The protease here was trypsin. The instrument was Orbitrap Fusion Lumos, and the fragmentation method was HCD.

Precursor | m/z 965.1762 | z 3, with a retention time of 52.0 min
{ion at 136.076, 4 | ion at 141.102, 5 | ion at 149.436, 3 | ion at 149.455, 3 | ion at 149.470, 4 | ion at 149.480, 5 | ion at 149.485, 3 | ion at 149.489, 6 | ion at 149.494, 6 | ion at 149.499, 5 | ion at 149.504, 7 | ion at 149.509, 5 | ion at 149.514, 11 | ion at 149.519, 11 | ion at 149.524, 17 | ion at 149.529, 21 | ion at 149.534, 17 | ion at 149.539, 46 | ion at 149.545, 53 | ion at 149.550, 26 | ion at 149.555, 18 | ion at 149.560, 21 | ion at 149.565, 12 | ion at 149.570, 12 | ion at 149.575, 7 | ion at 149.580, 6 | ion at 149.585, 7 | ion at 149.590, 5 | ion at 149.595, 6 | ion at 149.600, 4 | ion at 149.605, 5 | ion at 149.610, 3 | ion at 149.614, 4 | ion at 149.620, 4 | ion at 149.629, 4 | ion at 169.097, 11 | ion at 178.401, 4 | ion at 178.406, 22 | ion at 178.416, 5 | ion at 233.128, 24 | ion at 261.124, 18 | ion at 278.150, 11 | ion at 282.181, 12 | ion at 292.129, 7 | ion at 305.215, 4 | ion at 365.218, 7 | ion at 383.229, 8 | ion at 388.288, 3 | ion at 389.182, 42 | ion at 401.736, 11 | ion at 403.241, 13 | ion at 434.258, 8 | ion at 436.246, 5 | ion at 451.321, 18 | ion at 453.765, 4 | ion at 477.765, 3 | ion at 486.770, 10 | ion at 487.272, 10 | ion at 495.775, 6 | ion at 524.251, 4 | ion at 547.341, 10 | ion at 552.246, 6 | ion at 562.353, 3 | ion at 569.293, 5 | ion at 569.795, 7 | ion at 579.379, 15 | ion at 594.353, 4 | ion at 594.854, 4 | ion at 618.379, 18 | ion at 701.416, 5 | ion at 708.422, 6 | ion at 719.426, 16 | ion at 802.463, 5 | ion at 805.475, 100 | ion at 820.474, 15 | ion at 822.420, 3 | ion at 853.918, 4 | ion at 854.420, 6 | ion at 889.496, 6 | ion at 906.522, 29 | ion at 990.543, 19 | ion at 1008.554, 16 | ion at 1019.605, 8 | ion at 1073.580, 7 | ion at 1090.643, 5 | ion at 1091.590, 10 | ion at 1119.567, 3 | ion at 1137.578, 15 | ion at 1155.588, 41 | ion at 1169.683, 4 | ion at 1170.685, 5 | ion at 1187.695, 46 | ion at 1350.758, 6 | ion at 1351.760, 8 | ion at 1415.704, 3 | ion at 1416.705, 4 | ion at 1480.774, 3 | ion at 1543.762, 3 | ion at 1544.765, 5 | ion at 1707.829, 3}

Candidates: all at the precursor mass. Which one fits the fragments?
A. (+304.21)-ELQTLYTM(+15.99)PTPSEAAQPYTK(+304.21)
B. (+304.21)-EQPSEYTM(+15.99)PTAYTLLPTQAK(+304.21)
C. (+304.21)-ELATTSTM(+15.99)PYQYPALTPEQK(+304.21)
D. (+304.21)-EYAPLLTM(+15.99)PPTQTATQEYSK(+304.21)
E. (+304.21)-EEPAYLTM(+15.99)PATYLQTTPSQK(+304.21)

(+304.21)-ELATTSTM(+15.99)PYQYPALTPEQK(+304.21), candidate C.

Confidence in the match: secure
What each peak is: y1 at 451.32; y2 at 579.38; y3 at 708.42; y4 at 805.48; y4 2+ at 403.24; y5 at 906.52; y5 2+ at 453.77; y6 at 1019.61; y7 at 1090.64; y8 at 1187.70; y8 2+ at 594.35; y9 at 1350.76; b1 at 434.26; b2 at 547.34; b3 at 618.38; b4 at 719.43; b5 at 820.47; b7 at 1008.55; b8 at 1155.59; b10 at 1415.70; b11 at 1543.76; y2-NH3 at 562.35; y8-H2O at 1169.68; b4-H2O at 701.42; b5-H2O at 802.46; b6-H2O at 889.50; b7-H2O at 990.54; b8-CH4SO at 1091.59; b8-H2O at 1137.58; int(PA-CO) at 141.10; int(PA) at 169.10; int(PY-CO) at 233.13; int(PY) at 261.12; int(PAL) at 282.18; int(YQ) at 292.13; int(PALT) at 383.23; int(PYQ) at 389.18; int(PYQY) at 552.25; immonium Y at 136.08; cleaved tag at 305.22; y8 2+ isotope at 594.85; y8-H2O isotope at 1170.69; y9 isotope at 1351.76; b10 isotope at 1416.71; b11 isotope at 1544.77